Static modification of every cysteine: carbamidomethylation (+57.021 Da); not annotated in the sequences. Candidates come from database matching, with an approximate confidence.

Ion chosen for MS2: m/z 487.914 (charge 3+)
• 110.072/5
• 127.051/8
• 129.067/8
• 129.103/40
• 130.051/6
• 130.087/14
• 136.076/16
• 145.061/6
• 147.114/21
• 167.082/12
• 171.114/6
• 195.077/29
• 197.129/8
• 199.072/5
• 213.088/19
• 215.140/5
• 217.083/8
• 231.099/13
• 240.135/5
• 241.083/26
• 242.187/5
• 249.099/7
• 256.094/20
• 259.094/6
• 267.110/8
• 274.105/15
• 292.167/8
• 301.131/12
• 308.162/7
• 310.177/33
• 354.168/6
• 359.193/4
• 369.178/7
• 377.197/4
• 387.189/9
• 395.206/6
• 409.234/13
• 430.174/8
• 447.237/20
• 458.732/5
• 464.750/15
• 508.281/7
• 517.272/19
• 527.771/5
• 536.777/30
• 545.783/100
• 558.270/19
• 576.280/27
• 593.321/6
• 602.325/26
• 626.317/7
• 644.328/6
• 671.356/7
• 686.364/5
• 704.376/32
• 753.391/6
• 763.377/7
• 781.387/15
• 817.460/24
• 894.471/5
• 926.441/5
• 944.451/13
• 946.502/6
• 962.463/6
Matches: {"EELGSELKEHYK": "99%"}
Modified residues: none
Share of listed intensity explained: 76%
Bonds covered: 10 of 11
Organism: Homo sapiens
Observed mass: 1460.720 Da
Residues the ladder does not order: none
Interpreted peaks: 545.783 y9(2+); 129.103 y1-H2O; 310.177 y2; 704.376 y5; 536.777 y9-H2O(2+); 576.280 y4; 241.083 b2-H2O; 602.325 y10(2+); 817.460 y6; 147.114 y1; 256.094 int. GSE-H2O; 447.237 y3; 558.270 y4-H2O; 517.272 y8(2+); 136.076 immonium Y; 274.105 int. GSE; 464.750 y7-H2O(2+); 130.087 y1-NH3; 409.234 y6(2+); 231.099 a2; 301.131 int. HY; 387.189 int. ELGS; 127.051 int. GS-H2O; 430.174 int. EHY; 292.167 y2-H2O; 267.110 int. EH; 217.083 int. SE; 249.099 int. EH-H2O; 145.061 int. GS; 259.094 b2; 593.321 y10-H2O(2+); 171.114 int. LG; 395.206 int. KEH; 354.168 b3-H2O; 946.502 y7; 199.072 int. SE-H2O; 686.364 y5-H2O; 110.072 immonium H; 242.187 int. LK; 377.197 int. KEH-H2O

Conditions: Organism(s): Homo sapiens. The technique used to fragment the peptides was HCD.